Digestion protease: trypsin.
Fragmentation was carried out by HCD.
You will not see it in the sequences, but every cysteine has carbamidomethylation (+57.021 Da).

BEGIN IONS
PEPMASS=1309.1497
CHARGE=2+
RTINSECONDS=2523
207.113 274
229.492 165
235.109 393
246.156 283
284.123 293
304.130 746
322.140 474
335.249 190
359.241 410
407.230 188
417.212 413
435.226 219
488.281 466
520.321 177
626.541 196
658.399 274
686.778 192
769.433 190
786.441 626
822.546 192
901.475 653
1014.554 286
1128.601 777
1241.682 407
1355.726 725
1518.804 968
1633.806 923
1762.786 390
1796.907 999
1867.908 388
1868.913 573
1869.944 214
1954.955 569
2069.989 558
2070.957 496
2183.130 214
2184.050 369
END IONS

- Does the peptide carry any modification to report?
  No modification to report.

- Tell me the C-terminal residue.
  R, arginine.

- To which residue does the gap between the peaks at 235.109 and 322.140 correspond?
  The gap is 87.031, which matches serine (S), residue mass 87.032.

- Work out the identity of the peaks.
  y2 at 246.156 | y3 at 359.241 | y4 at 488.281 | y6 at 658.399 | y7 at 786.441 | y8 at 901.475 | y9 at 1014.554 | y10 at 1128.601 | y11 at 1241.682 | y12 at 1355.726 | y13 at 1518.804 | y14 at 1633.806 | y15 at 1796.907 | y16 at 1867.908 | y17 at 1954.955 | y18 at 2069.989 | b2 at 235.109 | b3 at 322.140 | b4 at 435.226 | y7-NH3 at 769.433 | b3-H2O at 304.130 | b4-H2O at 417.212 | a2 at 207.113 | a4 at 407.230 | y16 isotope at 1868.913

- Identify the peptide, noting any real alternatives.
  1) AYSILDSAYDYNLNLDQAVELAR	0.99

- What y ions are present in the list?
  y2, y3, y4, y6, y7, y8, y9, y10, y11, y12, y13, y14, y15, y16, y17 and y18.